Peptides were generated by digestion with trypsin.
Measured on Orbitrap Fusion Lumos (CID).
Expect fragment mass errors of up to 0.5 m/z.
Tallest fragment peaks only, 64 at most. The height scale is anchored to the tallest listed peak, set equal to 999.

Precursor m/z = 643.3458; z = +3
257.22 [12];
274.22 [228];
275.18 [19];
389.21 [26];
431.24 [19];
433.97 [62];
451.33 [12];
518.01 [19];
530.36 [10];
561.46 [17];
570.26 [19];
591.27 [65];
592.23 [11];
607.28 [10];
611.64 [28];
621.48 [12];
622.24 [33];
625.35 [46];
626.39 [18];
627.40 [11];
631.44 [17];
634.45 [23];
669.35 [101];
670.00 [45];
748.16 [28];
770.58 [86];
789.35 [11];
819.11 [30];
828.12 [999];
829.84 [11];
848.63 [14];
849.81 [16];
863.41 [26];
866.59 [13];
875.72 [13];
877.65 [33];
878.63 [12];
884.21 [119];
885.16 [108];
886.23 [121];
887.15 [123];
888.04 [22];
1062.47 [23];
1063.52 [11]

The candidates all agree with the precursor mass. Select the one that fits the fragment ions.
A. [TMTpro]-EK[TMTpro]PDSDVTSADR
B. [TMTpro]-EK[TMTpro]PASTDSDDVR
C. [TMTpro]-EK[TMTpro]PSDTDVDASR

Select B ([TMTpro]-EK[TMTpro]PASTDSDDVR).

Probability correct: 99%
Annotation:
y2	274.22
y3	389.21
y5	591.27
y10	1062.47
y11++	748.16
b2++	433.97
b7++	669.35
b9++	770.58
b10++	828.12
b11++	877.65
b10-H2O++	819.11
y5 isotope	592.23
y10 isotope	1063.52